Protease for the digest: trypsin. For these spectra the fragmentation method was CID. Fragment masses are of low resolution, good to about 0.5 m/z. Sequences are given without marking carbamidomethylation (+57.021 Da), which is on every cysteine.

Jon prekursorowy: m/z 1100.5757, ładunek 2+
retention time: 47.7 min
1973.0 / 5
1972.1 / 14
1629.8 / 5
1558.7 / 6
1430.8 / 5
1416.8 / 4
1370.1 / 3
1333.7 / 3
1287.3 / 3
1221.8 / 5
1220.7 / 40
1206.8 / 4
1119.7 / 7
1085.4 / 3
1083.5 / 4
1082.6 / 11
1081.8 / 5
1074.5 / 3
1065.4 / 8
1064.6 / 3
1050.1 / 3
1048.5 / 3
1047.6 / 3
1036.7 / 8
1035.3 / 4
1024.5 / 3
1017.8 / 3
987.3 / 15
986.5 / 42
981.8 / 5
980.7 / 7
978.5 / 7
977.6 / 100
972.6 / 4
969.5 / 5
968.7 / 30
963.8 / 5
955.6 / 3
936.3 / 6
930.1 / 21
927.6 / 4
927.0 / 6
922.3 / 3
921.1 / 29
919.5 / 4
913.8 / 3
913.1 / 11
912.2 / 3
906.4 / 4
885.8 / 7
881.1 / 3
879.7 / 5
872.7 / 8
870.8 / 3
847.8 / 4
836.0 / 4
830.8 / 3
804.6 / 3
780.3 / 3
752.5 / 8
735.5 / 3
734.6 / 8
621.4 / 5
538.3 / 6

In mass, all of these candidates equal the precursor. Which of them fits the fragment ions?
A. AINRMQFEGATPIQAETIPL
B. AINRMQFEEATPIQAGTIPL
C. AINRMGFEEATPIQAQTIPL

C
Tally of matched b and y ions: 9 for A, 9 for B and 16 for C.

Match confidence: secure, 99%
Ion assignments:
977.6,b(18)-H2O++
986.5,b(18)++
1220.7,b(11)
921.1,b(17)-H2O++
930.1,b(17)++
1972.1,b(18)
752.5,y(7)-H2O
1119.7,b(10)
980.7,y(9)
1081.8,y(10)
1973.0,b(18) isotope
1629.8,b(15)
1221.8,b(11) isotope
1430.8,b(13)
981.8,y(9) isotope
919.5,b(8)
1048.5,b(9)